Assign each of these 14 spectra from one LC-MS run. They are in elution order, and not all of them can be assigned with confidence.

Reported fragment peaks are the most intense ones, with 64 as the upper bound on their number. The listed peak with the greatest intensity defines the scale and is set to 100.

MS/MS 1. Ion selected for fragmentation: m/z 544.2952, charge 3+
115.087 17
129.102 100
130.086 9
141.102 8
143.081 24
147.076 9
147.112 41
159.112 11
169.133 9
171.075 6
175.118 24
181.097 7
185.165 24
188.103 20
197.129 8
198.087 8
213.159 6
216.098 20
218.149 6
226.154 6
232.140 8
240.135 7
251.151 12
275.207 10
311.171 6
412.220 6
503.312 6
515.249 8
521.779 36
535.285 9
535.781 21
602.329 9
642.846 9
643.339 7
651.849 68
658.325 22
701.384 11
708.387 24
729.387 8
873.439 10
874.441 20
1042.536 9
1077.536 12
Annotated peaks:
- 147.112: y1
- 275.207: y2
- 503.312: y4
- 1077.536: y9
- 651.849: y11++
- 708.387: y12++
- 216.098: b2
- 129.102: y1-H2O
- 130.086: y1-NH3
- 701.384: y6-NH3
- 642.846: y11-H2O++
- 643.339: y11-NH3++
- 198.087: b2-H2O
- 311.171: b3-H2O
- 188.103: a2
Possible peptides:
- NTLPKTEENTVEKK (prob. 0.90)
Monoisotopic mass: 1629.8574 Da; Residues whose order the peaks leave open: N1-T2, P4-K5, T6-T10, V11-E12

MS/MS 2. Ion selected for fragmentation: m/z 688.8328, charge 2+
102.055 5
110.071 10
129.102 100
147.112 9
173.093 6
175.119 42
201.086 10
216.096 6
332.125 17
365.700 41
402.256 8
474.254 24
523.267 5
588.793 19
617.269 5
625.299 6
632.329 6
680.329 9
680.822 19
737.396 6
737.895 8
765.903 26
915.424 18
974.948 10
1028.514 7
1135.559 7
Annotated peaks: no assignments
Possible peptides: unidentified

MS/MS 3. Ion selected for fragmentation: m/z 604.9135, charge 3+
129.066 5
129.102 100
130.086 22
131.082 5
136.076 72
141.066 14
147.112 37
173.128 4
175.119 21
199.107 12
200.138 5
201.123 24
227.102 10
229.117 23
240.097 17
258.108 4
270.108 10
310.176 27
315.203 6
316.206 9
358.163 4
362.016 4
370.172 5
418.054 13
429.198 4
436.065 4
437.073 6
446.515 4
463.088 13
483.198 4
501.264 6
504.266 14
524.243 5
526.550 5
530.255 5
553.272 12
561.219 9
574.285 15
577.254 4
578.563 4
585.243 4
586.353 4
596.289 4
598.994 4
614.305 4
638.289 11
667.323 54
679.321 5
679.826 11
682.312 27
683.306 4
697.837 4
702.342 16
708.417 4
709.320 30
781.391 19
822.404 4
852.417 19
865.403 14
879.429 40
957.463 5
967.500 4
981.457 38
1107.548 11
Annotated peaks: no assignments
Possible peptides: no reliable match
Several fragments fit a peptide of similar m/z: VEEAVESYQR (2+, m/z 605.29): y1 175.119, b2 229.117, b3 358.163, b4 429.198, y4 553.272, y5 682.312, y7 852.417, y8 981.457

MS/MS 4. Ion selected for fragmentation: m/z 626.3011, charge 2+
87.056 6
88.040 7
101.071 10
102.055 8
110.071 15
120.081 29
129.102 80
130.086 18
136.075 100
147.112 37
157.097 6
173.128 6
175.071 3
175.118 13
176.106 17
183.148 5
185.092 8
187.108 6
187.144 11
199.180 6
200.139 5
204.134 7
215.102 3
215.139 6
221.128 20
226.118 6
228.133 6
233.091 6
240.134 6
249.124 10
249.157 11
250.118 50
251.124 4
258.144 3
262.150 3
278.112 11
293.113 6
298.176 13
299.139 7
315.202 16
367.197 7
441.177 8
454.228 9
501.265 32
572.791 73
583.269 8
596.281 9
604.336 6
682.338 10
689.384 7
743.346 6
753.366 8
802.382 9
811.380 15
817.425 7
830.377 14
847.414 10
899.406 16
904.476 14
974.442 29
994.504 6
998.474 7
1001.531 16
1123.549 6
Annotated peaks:
- 147.112: y1
- 811.380: y7
- 1123.549: y10
- 226.118: b2
- 129.102: y1-H2O
- 130.086: y1-NH3
- 101.071: a1
- 120.081: immonium F
Possible peptides:
- QPSQQSFQSSK (prob. 0.25)

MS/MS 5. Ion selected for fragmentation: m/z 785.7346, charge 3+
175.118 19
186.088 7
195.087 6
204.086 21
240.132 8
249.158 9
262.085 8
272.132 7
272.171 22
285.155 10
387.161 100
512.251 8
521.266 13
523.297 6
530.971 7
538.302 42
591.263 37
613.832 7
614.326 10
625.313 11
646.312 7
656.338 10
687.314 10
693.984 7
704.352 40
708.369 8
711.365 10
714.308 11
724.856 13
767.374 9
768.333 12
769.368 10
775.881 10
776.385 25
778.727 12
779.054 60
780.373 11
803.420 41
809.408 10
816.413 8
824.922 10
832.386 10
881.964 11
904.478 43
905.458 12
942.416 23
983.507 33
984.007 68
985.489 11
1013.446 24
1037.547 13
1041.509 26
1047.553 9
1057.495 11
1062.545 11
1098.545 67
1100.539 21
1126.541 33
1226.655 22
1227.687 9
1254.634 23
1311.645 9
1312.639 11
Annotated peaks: no assignments
Possible peptides: no peptide assigned
Several fragments fit a peptide of similar m/z: RDDPTEVEALKGHTVIGAAC[+57.0215]GR (3+, m/z 784.73): y1 175.118, b3 387.161, y6 591.263, y7 704.352, b6 714.308, y8 803.420, b8 942.416, y11 1098.545, b10 1126.541, b11 1254.634

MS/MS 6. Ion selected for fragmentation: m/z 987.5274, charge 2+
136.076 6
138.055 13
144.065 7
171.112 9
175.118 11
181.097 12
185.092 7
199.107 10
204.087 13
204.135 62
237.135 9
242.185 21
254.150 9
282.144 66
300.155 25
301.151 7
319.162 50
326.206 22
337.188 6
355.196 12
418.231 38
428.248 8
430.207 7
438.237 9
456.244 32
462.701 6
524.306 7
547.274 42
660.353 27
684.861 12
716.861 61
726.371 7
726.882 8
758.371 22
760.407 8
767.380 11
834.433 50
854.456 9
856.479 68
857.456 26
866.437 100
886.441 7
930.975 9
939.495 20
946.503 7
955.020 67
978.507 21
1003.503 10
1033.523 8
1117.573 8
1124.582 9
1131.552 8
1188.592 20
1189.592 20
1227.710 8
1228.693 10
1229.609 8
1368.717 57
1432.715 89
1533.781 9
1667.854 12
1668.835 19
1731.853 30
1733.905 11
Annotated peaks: no assignments
Possible peptides: none found
Several fragments fit a peptide of similar m/z: IKPTTPFGQM[+15.9949]PVLEVDGK (2+, m/z 987.02): y2 204.135, b2 242.185, y3 319.162, y4 418.231, y5 547.274, y6 660.353, y8 856.479, b10 1117.573, y11 1188.592, y13 1432.715, y16 1731.853

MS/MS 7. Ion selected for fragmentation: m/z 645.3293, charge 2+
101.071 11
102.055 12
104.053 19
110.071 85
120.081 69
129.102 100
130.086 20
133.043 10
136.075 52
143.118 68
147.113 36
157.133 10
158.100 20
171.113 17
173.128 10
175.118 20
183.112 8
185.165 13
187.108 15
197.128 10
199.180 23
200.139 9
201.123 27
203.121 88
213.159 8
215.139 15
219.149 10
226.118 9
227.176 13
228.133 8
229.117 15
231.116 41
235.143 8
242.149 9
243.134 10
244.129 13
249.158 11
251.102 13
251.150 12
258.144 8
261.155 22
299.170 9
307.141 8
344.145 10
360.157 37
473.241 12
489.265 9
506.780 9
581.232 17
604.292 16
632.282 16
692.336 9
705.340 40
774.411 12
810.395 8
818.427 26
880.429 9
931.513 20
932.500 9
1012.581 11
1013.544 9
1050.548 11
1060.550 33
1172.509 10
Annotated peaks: no assignments
Possible peptides: not identified

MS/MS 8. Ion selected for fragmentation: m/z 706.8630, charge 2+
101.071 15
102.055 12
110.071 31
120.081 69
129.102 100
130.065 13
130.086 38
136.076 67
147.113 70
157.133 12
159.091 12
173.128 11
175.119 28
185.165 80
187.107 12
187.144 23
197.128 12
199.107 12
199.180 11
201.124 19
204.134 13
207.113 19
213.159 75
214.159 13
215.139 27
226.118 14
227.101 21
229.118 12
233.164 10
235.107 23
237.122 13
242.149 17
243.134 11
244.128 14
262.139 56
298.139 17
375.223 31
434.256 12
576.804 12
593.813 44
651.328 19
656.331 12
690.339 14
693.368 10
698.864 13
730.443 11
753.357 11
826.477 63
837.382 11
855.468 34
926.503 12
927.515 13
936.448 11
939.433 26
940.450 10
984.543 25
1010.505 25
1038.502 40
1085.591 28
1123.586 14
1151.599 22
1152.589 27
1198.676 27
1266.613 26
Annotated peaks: no assignments
Possible peptides: no reliable match

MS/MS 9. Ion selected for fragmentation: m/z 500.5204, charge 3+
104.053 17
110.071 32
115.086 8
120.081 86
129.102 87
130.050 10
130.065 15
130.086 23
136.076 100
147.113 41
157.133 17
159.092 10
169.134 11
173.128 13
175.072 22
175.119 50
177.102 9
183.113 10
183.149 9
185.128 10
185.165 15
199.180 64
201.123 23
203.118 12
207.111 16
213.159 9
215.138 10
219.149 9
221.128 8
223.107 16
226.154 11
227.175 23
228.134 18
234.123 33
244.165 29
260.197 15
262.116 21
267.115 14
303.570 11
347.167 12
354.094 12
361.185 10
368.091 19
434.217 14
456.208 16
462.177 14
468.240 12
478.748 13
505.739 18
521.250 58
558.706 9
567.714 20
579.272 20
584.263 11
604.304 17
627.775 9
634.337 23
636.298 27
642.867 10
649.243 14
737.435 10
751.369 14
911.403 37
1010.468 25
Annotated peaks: no assignments
Possible peptides: not identified

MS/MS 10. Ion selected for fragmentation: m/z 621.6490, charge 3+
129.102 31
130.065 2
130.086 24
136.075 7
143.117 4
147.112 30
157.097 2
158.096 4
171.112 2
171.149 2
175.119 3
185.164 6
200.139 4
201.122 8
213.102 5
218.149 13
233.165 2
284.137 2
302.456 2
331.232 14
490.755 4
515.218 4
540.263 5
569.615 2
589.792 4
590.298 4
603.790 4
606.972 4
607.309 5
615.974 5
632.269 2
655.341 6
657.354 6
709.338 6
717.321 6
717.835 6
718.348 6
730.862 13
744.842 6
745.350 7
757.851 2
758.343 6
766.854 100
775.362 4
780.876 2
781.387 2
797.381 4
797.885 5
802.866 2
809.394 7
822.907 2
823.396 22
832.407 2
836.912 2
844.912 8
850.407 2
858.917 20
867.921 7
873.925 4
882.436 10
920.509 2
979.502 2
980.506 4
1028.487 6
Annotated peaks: no assignments
Possible peptides: no confident match

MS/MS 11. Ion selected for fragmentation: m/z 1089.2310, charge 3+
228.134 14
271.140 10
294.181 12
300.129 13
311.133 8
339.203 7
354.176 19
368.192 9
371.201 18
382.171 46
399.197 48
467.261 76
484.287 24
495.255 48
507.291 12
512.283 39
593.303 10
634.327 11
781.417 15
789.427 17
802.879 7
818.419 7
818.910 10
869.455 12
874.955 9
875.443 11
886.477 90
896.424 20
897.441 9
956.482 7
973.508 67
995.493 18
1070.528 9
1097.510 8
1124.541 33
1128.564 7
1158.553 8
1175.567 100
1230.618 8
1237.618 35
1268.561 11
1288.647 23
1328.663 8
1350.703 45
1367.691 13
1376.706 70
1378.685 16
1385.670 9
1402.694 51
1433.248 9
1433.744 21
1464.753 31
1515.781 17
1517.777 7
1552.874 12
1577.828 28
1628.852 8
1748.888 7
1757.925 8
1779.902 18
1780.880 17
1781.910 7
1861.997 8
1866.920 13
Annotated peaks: no assignments
Possible peptides: not identified

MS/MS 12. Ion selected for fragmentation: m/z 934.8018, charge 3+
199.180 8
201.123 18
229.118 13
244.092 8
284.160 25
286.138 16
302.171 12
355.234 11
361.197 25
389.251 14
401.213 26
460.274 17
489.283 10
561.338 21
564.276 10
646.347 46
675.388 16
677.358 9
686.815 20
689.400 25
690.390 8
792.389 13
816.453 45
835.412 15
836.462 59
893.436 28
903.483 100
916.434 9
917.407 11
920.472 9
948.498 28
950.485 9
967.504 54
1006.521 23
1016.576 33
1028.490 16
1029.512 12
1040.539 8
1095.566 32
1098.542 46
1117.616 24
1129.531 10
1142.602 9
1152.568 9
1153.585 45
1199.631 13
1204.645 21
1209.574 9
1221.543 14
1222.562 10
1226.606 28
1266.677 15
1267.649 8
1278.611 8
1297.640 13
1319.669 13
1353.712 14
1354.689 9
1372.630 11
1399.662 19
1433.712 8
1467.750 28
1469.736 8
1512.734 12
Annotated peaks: no assignments
Possible peptides: none found
Several fragments fit a peptide of similar m/z: STLVNSLFLTDLYPER (2+, m/z 934.49): b3 302.171, y3 401.213, y4 564.276, y5 677.358, y6 792.389, y7 893.436, y8 1006.521, y9 1153.585, y10 1266.677, y11 1353.712, y12 1467.750

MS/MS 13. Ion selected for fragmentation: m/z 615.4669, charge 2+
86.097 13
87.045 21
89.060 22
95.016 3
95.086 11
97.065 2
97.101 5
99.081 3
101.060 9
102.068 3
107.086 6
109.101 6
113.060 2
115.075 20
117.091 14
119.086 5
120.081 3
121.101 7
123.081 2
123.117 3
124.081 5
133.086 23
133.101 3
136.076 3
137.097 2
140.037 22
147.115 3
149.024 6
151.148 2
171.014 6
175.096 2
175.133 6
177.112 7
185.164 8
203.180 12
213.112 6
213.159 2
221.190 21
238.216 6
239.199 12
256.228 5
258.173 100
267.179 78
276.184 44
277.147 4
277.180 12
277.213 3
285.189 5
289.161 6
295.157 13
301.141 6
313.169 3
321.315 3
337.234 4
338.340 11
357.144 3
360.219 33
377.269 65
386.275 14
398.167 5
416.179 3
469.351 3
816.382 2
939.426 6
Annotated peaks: no assignments
Possible peptides: none found

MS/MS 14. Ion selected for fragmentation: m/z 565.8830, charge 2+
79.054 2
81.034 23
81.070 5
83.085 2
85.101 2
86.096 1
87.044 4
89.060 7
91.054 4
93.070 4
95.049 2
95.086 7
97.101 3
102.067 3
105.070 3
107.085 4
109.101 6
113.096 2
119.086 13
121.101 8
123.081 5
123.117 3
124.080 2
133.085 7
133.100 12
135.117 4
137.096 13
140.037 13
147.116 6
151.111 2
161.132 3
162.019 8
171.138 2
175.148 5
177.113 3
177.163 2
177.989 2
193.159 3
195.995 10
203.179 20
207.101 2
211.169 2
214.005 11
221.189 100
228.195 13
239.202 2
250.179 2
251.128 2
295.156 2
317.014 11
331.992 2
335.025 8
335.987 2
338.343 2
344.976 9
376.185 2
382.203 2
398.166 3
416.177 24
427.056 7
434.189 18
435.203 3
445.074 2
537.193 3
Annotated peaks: no assignments
Possible peptides: unknown

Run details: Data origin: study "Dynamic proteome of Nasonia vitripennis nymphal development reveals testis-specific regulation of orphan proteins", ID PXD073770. Organism of origin: Nasonia vitripennis. The protease used was trypsin. The mass spectrometer was Q Exactive HF.